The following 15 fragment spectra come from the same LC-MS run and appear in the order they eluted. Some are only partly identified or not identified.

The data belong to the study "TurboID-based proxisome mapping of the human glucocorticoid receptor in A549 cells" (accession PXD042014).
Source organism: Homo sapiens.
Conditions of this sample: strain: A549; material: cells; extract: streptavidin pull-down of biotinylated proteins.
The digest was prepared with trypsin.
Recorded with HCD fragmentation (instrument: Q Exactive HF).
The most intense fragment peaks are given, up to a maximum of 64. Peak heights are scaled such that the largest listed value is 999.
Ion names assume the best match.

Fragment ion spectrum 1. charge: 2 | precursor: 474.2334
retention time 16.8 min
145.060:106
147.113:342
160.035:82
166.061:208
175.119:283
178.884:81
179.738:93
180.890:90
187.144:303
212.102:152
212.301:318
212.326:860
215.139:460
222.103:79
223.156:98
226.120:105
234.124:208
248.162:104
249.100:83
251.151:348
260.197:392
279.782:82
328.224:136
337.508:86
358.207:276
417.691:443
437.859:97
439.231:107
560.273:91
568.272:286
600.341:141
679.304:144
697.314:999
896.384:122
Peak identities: 175.119 y1; 439.231 y3; 568.272 y4; 697.314 y5; 417.691 y6^2; 251.151 b2; 679.304 y5-18; 223.156 a2
Rank 1: LHEEYTR
Confidence: 99%
Other contenders: none found
Calculated mass: 946.4508 Da
Precursor mass error: +1.5 ppm
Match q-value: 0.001
Observed mass: 946.452 Da

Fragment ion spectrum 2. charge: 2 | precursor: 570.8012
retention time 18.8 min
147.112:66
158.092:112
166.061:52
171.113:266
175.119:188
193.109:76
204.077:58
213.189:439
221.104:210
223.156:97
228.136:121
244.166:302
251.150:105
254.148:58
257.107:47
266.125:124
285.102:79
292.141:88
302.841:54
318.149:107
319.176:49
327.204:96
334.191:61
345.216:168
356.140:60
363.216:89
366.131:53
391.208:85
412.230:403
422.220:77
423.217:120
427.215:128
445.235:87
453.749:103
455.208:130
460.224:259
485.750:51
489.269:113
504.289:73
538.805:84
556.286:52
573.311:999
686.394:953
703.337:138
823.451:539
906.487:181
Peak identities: 175.119 y1; 460.224 y4; 573.311 y5; 686.394 y6; 823.451 y7; 412.230 y7^2; 485.750 y8^2; 171.113 b2; 318.149 b3; 455.208 b4; 158.092 y1-17; 556.286 y5-17; 906.487 y8-64; 453.749 y8-64^2; 254.148 b3-64; 391.208 b4-64; 427.215 a4; 538.805 precursor-64^2; 223.156 internal HI-28; 228.136 internal LN; 251.150 internal HI; 257.107 internal M[Oxidation]H-28; 285.102 internal M[Oxidation]H; 356.140 internal AM[Oxidation]H
Rank 1: VAM[Oxidation]HILNNGR
Confidence: 99%
Other contenders: none found
Calculated mass: 1139.5870 Da
Precursor mass error: +0.8 ppm
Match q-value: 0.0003
Observed mass: 1139.588 Da

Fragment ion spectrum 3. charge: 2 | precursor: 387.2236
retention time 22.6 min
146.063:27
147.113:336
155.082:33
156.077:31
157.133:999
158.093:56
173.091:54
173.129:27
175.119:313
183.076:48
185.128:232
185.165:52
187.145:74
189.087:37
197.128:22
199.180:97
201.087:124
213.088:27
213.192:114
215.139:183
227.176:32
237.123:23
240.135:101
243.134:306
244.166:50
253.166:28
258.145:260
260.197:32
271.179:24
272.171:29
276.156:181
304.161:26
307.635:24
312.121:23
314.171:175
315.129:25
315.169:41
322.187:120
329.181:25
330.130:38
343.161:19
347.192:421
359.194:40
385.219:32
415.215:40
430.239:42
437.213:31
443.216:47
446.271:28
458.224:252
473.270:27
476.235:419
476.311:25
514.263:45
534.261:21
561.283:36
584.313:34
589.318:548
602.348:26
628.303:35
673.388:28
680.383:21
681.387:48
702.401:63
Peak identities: 147.113 y1; 276.156 y2; 347.192 y3; 476.235 y4; 589.318 y5; 702.401 y6; 185.128 b2; 258.145 y2-18; 329.181 y3-18; 458.224 y4-18; 157.133 a2; 173.091 internal EA-28; 183.076 internal EA-18; 199.180 internal LI-28; 201.087 internal EA; 215.139 internal IE-28; 227.176 internal LI; 243.134 internal IE; 312.121 internal EAE-18; 314.171 internal IEA; 330.130 internal EAE; 443.216 internal IEAE
Rank 1: ALIEAEK
Confidence: 98%
Other contenders: none found
Calculated mass: 772.4331 Da
Precursor mass error: -0.5 ppm
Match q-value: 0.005
Observed mass: 772.433 Da

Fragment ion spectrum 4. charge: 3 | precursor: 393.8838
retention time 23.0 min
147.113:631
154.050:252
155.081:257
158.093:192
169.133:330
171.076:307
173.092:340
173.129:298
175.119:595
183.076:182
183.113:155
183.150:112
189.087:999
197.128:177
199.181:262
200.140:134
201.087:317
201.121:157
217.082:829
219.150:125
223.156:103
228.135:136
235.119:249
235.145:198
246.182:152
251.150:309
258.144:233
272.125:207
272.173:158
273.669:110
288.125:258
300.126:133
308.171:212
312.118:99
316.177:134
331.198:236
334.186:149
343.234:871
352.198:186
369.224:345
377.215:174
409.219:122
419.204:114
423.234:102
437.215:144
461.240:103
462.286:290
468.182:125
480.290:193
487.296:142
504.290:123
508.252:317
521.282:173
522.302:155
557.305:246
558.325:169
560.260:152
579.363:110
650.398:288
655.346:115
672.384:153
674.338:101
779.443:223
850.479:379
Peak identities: 147.113 y1; 246.182 y2; 343.234 y3; 480.290 y4; 579.363 y5; 650.398 y6; 779.443 y7; 850.479 y8; 201.121 b2; 419.204 b8^2; 462.286 y4-18; 183.113 b2-18; 173.129 a2; 272.125 internal AEA; 308.171 internal AVH; 334.186 internal VHP; 437.215 internal EAVH
Rank 1: ISEAEAVHPVK
Confidence: 99%
Other contenders: none found
Calculated mass: 1178.6295 Da
Precursor mass error: +0.0 ppm
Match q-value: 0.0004
Observed mass: 1178.630 Da

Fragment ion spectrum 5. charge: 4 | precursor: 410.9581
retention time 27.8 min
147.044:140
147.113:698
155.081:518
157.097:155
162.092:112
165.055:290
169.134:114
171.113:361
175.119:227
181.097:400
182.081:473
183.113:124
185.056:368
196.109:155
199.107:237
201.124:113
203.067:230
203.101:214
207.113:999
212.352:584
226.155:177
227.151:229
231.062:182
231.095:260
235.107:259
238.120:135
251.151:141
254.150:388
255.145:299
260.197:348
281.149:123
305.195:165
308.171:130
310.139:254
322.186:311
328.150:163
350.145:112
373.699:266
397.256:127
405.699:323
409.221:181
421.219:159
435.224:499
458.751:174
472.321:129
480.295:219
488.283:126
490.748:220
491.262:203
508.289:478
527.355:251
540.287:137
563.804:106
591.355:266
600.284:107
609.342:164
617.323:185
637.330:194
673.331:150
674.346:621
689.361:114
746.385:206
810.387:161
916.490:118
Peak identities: 147.113 y1; 260.197 y2; 397.256 y3; 673.331 y5; 810.387 y6; 405.699 y6^2; 490.748 y8^2; 540.287 y9^2; 235.107 b2; 480.295 y4-64; 373.699 y6-64^2; 458.751 y8-64^2; 508.289 y9-64^2; 207.113 a2; 308.171 internal GLH; 310.139 internal PTE-18; 328.150 internal PTE
Rank 1: YAPTEVGLHEM[Oxidation]HIK
Confidence: 99%
Other contenders: none found
Calculated mass: 1639.8028 Da
Precursor mass error: +0.3 ppm
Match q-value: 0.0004
Observed mass: 1639.803 Da

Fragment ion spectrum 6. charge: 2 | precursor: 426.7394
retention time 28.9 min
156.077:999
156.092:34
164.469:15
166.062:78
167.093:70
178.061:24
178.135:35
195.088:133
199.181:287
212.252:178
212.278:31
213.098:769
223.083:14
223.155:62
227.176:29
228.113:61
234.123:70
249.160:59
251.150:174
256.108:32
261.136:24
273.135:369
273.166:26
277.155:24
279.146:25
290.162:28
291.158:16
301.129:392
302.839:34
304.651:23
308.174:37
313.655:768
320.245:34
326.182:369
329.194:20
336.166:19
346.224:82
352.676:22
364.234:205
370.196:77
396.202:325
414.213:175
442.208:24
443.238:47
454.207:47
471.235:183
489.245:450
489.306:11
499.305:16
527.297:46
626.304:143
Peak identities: 489.245 y4; 370.196 y6^2; 251.150 b2; 364.234 b3; 346.224 b3-18; 223.155 a2
Rank 1: LHLNNNK
Confidence: 40%
Other contenders: LHINNNK (40%); anything else (20%)
Observed mass: 851.464 Da

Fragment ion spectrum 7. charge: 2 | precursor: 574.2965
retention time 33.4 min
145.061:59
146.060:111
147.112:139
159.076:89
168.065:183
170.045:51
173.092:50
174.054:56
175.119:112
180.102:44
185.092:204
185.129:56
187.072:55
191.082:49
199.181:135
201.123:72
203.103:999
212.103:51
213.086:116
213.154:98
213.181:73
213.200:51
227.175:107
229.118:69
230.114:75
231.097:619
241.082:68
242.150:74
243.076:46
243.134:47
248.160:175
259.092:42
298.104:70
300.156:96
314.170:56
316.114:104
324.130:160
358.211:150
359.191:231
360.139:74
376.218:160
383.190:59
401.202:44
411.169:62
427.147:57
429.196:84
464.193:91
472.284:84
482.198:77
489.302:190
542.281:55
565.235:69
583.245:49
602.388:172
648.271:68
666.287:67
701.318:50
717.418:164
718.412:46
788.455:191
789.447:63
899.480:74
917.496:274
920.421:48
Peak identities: 147.112 y1; 248.160 y2; 376.218 y3; 489.302 y4; 602.388 y5; 717.418 y6; 788.455 y7; 917.496 y8; 231.097 b2; 360.139 b3; 358.211 y3-18; 359.191 y3-17; 899.480 y8-18; 213.086 b2-18; 203.103 a2; 159.076 internal AD-28; 187.072 internal AD; 199.181 internal LL-28; 201.123 internal DL-28; 212.103 internal QT-18; 227.175 internal LL; 229.118 internal DL; 230.114 internal QT; 241.082 internal EE-18; 242.150 internal LQ; 259.092 internal EE; 298.104 internal EAD-18; 300.156 internal ADL; 316.114 internal EAD; 429.196 internal EADL
Rank 1: TEEADLLQTK
Confidence: 99%
Other contenders: none found
Calculated mass: 1146.5768 Da
Precursor mass error: +1.4 ppm
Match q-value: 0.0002
Observed mass: 1146.578 Da

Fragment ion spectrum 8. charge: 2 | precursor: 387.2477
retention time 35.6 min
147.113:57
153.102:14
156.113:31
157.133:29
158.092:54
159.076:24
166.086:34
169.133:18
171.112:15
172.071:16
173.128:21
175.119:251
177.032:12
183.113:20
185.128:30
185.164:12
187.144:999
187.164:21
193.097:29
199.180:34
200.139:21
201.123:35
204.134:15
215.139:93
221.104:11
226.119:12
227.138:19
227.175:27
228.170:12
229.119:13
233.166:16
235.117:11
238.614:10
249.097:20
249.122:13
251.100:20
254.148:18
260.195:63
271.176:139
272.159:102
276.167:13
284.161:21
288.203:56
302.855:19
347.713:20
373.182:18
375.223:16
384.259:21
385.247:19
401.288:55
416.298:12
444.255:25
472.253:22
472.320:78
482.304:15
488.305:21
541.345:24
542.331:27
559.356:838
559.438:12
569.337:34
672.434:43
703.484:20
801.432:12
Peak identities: 175.119 y1; 288.203 y2; 401.288 y3; 472.320 y4; 559.356 y5; 672.434 y6; 215.139 b2; 158.092 y1-17; 271.176 y2-17; 384.259 y3-17; 541.345 y5-18; 542.331 y5-17; 284.161 b3-18; 187.144 a2; 157.133 internal AI-28; 159.076 internal SA; 173.128 internal LS-28; 183.113 internal LS-18; 185.128 internal AI; 199.180 internal IL-28; 201.123 internal LS; 227.175 internal IL; 254.148 internal LSA-18; 272.159 internal LSA; 385.247 internal LSAI
Rank 1: TLSAILR
Confidence: 99%
Other contenders: none found
Calculated mass: 772.4807 Da
Precursor mass error: +0.2 ppm
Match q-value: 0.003
Observed mass: 772.481 Da

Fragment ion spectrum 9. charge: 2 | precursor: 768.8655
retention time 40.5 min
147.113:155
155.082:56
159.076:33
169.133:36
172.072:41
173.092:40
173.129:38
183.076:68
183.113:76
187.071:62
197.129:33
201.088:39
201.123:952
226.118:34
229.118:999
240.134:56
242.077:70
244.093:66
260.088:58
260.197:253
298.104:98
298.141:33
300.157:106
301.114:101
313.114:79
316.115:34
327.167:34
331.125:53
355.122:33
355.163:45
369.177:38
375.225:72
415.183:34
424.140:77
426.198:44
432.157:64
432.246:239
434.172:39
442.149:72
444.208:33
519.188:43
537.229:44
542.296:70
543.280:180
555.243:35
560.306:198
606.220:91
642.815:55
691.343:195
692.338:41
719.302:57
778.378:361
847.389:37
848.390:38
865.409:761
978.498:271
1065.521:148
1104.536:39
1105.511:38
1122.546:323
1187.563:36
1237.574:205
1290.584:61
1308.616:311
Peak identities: 147.113 y1; 260.197 y2; 375.225 y3; 432.246 y4; 560.306 y5; 691.343 y6; 778.378 y7; 865.409 y8; 978.498 y9; 1065.521 y10; 1122.546 y11; 1237.574 y12; 1308.616 y13; 229.118 b2; 300.157 b3; 415.183 b4; 542.296 y5-18; 543.280 y5-17; 848.390 y8-17; 1104.536 y11-18; 1105.511 y11-17; 201.123 a2; 159.076 internal AD-28; 173.092 internal EA-28; 183.076 internal EA-18; 187.071 internal AD; 201.088 internal EA; 242.077 internal DGS-18; 244.093 internal ADG; 260.088 internal DGS; 298.104 internal EAD-18; 301.114 internal QGD; 316.115 internal EAD; 331.125 internal ADGS; 432.157 internal MQGD; 434.172 internal SSMQ
Rank 1: VEADGSLSSMQGDLK
Confidence: 99%
Other contenders: none found
Calculated mass: 1535.7137 Da
Precursor mass error: +1.8 ppm
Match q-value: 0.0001
Observed mass: 1535.716 Da

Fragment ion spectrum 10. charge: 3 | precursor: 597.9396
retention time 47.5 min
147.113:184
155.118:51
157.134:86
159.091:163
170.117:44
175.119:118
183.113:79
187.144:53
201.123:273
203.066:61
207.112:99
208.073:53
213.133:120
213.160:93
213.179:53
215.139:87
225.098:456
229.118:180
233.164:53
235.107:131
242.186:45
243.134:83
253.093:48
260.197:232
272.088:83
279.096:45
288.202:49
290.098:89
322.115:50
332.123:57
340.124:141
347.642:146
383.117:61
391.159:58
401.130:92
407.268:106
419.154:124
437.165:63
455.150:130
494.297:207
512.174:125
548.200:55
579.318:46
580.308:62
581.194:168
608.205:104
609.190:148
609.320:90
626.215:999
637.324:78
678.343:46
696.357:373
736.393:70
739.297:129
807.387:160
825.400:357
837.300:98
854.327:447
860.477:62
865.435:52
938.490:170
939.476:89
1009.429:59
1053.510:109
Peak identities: 147.113 y1; 260.197 y2; 407.268 y3; 494.297 y4; 609.320 y5; 696.357 y6; 825.400 y7; 938.490 y8; 1053.510 y9; 225.098 b2; 340.124 b3; 455.150 b4; 512.174 b5; 626.215 b6; 739.297 b7; 854.327 b8; 242.186 y2-18; 678.343 y6-18; 807.387 y7-18; 322.115 b3-18; 608.205 b6-18; 609.190 b6-17; 837.300 b8-17; 419.154 b8-17^2; 201.123 internal ID-28; 203.066 internal SD; 207.112 internal SF-28; 215.139 internal LE-28; 229.118 internal ID; 235.107 internal SF; 243.134 internal LE; 253.093 internal HD; 272.088 internal SDS-18; 290.098 internal SDS; 437.165 internal SDSF
Rank 1: SHDDGNIDLESDSFLK
Confidence: 99%
Other contenders: none found
Calculated mass: 1790.7959 Da
Precursor mass error: +0.6 ppm
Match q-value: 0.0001
Observed mass: 1790.797 Da

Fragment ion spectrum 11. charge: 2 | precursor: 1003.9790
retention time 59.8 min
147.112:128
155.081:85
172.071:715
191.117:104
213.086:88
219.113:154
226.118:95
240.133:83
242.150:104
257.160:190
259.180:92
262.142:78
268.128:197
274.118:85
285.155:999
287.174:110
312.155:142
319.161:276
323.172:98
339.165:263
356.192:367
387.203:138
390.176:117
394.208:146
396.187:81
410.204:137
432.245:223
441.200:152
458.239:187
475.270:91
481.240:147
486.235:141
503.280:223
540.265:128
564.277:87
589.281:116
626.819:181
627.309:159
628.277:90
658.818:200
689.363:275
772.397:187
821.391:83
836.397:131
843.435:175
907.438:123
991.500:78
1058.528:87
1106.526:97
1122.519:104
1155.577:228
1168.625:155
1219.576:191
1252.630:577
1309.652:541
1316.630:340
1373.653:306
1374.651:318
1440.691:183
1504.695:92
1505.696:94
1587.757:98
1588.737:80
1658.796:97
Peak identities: 147.112 y1; 262.142 y2; 319.161 y3; 432.245 y4; 503.280 y5; 689.363 y6; 836.397 y7; 907.438 y8; 1122.519 y10; 1219.576 y11; 1316.630 y12; 658.818 y12^2; 1373.653 y13; 172.071 b2; 285.155 b3; 356.192 b4; 772.397 y7-64; 843.435 y8-64; 1058.528 y10-64; 1155.577 y11-64; 1252.630 y12-64; 626.819 y12-64^2; 1309.652 y13-64; 1440.691 y14-64; 1587.757 y15-64; 1658.796 y16-64; 268.128 b3-17; 339.165 b4-17; 486.235 b5-17; 257.160 a3; 155.081 internal GP; 191.117 internal AF-28; 219.113 internal AF; 242.150 internal GIA; 410.204 internal PPSQ; 481.240 internal PPSQA; 628.277 internal PPSQAM[Oxidation]; 1374.651 y13+i
Rank 1: NGIAFMGPPSQAM[Oxidation]WALGDK
Confidence: 99%
Other contenders: none found
Calculated mass: 2005.9390 Da
Precursor mass error: +2.2 ppm
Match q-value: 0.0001
Observed mass: 2005.943 Da

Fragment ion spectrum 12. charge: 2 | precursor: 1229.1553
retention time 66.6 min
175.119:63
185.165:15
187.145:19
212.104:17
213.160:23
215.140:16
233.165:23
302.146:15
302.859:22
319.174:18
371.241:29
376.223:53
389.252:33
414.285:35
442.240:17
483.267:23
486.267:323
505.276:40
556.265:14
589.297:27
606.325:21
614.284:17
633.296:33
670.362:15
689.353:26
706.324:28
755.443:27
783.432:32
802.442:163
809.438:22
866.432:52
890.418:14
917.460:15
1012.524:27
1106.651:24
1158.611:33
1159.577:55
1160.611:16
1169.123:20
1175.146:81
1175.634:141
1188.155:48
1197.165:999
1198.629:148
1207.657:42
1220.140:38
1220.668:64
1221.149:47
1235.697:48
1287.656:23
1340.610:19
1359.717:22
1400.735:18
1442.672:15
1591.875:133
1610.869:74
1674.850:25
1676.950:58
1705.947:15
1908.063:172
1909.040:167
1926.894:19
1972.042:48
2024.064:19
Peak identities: 175.119 y1; 319.174 y3; 505.276 y5; 606.325 y6; 866.432 y8; 1674.850 y15; 1972.042 y18; 215.140 b2; 371.241 b3; 486.267 b4; 670.362 b6; 783.432 b7; 1106.651 b10; 1235.697 b11; 1591.875 b14; 302.146 y3-17; 589.297 y6-17; 689.353 y7-64; 802.442 y8-64; 1158.611 y11-64; 1287.656 y12-64; 1400.735 y13-64; 1610.869 y15-64; 187.145 a2; 755.443 a7; 1197.165 precursor-64^2; 1220.140 precursor-18^2
Rank 1: TLRDPSLPLLELQDIM[Oxidation]TSVSGR
Confidence: 99%
Other contenders: none found
Calculated mass: 2456.2945 Da
Precursor mass error: +0.6 ppm
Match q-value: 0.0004
Observed mass: 2456.296 Da

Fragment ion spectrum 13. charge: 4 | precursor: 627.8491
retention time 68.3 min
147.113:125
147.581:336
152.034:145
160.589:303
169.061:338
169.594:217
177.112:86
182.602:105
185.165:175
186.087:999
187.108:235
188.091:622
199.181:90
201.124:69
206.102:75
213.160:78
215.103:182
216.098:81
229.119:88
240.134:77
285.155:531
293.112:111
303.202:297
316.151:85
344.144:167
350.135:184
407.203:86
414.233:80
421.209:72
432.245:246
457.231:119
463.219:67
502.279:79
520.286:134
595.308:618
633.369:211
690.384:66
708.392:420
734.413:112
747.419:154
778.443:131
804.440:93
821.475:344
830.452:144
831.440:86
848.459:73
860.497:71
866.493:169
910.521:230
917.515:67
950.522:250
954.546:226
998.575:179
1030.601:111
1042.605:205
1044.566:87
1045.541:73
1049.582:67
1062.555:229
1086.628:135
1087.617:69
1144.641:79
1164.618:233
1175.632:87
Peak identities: 147.113 y1; 303.202 y3; 432.245 y4; 595.308 y5; 708.392 y6; 821.475 y7; 950.522 y8; 1049.582 y9; 1164.618 y10; 186.087 b2; 285.155 b3; 804.440 b8; 917.515 b9; 1030.601 b10; 1144.641 b11; 414.233 y4-18; 690.384 y6-18; 169.061 b2-17; 185.165 internal VL-28; 187.108 internal VD-28; 201.124 internal TV; 213.160 internal VL; 215.103 internal VD; 216.098 internal NT; 229.119 internal VE; 293.112 internal YE; 316.151 internal TVD; 344.144 internal DVE; 350.135 internal YEG; 407.203 internal PAHT; 457.231 internal DVEL; 463.219 internal IYEG; 520.286 internal PAHTL; 633.369 internal PAHTLL
Rank 1: GQVLPAHTLLNTVDVELIYEGVK
Confidence: 99%
Other contenders: none found
Calculated mass: 2507.3635 Da
Precursor mass error: +1.5 ppm
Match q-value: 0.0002
Observed mass: 2507.367 Da

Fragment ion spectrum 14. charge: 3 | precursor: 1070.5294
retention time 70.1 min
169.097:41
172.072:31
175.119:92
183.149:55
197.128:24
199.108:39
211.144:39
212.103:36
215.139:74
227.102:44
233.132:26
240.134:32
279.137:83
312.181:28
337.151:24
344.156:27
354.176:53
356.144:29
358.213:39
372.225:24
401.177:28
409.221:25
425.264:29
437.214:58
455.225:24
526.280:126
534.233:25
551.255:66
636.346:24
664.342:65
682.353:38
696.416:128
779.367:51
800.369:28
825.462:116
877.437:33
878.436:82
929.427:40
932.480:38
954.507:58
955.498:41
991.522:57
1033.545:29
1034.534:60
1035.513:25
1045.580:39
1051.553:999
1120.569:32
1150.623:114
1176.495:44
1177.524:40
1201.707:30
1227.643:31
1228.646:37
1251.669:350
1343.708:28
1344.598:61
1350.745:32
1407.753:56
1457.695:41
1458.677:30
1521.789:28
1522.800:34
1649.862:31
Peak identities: 175.119 y1; 312.181 y2; 425.264 y3; 696.416 y6; 825.462 y7; 954.507 y8; 1051.553 y9; 526.280 y9^2; 1150.623 y10; 1251.669 y11; 1350.745 y12; 1407.753 y13; 1521.789 y14; 1649.862 y16; 1033.545 y9-18; 1034.534 y9-17; 169.097 internal PA; 172.072 internal NG; 183.149 internal PI-28; 197.128 internal VP; 199.108 internal PE-28; 211.144 internal PI; 215.139 internal LT; 227.102 internal PE; 344.156 internal TGAN; 356.144 internal PEE; 358.213 internal PIF; 1522.800 y14+i
Rank 1: LGCEDSPIFICPALTGANGVTVPEEGLTLHR
Confidence: 90%
Other contenders: none found
Calculated mass: 3208.5897 Da
Precursor mass error: -7.3 ppm
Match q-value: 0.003
Observed mass: 3208.566 Da

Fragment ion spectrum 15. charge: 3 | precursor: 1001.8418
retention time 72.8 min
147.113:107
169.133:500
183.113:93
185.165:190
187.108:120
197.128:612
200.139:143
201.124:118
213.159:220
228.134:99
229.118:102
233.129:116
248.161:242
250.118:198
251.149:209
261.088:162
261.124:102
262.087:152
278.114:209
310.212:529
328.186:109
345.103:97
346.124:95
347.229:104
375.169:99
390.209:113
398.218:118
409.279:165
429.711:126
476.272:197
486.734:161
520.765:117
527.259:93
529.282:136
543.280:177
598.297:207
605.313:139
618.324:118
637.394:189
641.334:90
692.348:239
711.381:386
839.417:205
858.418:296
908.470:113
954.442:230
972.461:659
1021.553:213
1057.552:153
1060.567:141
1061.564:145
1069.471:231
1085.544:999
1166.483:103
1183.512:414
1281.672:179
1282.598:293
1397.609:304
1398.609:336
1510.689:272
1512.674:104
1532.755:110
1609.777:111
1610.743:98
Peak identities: 147.113 y1; 248.161 y2; 347.229 y3; 476.272 y4; 605.313 y5; 692.348 y6; 839.417 y7; 954.442 y8; 1069.471 y9; 1183.512 y10; 1397.609 y12; 1510.689 y13; 251.149 b2; 398.218 b3; 527.259 b4; 598.297 b5; 711.381 b6; 858.418 b7; 429.711 b7^2; 972.461 b8; 486.734 b8^2; 1085.544 b9; 543.280 b9^2; 1281.672 b11; 641.334 b11^2; 1166.483 y10-17; 1021.553 b9-64; 1057.552 a9; 169.133 internal PV-28; 183.113 internal VT-18; 185.165 internal VL-28; 197.128 internal PV; 200.139 internal NI-28; 201.124 internal VT; 213.159 internal VL; 228.134 internal NI; 229.118 internal LD; 261.124 internal LM[Oxidation]; 262.087 internal M[Oxidation]N; 310.212 internal IPV; 328.186 internal VLD; 345.103 internal NDD; 346.124 internal SEE; 375.169 internal LM[Oxidation]N; 409.279 internal PVLV; 637.394 internal PVLVLD; 1398.609 y12+i
Rank 1: LHFEALM[Oxidation]NIPVLVLDVNDDFSEEVTK
Confidence: 99%
Other contenders: none found
Calculated mass: 3002.4947 Da
Precursor mass error: +3.0 ppm
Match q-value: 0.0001
Observed mass: 3002.504 Da